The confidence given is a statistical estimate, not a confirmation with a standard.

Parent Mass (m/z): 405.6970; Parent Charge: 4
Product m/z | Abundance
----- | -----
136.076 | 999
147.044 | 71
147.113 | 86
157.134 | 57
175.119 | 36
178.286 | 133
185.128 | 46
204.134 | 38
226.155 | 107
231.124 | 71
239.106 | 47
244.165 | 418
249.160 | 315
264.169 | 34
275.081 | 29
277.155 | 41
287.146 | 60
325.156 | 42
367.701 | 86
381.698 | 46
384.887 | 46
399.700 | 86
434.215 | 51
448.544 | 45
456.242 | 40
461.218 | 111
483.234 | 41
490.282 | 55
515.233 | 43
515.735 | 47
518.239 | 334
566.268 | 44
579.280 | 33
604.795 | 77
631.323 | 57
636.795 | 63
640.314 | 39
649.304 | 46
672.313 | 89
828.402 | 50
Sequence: YIADKHNM[Oxidation]LGGC[Carbamidomethyl]PK
Assignment confidence: 99%
Close rivals: nothing close
Calculated mass: 1618.7596 Da; Mass error: -0.4 ppm; Bonds covered: 9 of 13; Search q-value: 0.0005; Protein: Glutathione S-transferase class-mu 26 kDa isozyme (P08515)
Assigned peaks: imm Y (136.076); y(1) (147.113); int IA-CO (157.134); int IA (185.128); y(2)-H2O (226.155); y(2) (244.165); a(2) (249.160); int GGC[Carbamidomethyl] (275.081); b(2) (277.155); y(12) 3+ (448.544); y(4) (461.218); y(9)-CH4SO 2+ (483.234); y(9) 2+ (515.233); y(9) 2+ isotope (515.735); y(5) (518.239); y(10) 2+ (579.280); y(11)-CH4SO 2+ (604.795); y(6) (631.323); y(11) 2+ (636.795); y(12)-CH4SO 2+ (640.314); y(12) 2+ (672.313); y(8)-CH4SO (828.402)

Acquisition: Species of origin: Escherichia coli. Anti-FLAG pulldown with TEV elution; sulfo-SDA crosslinking (50-1000 µM) with UV stimulation at 365 nm; LysC/trypsin digestion; Superdex peptide SEC fractionation; nanoLC on 50 cm EASY-Spray C18; Orbitrap Fusion Lumos DDA with HCD; xiSEARCH. The sample: run type: fraction series; strain: K12; material: affinity pull-down eluate from cell lysate; genotype: SPA-tagged rpoB; treatment: anti-FLAG pull-down, bait RpoB; extract: sulfo-SDA crosslinked tryptic peptides, peptide size exclusion fraction; fraction: SEC fraction 11. Protease for the digest: trypsin. Mass spectrometer used: Orbitrap Fusion Lumos.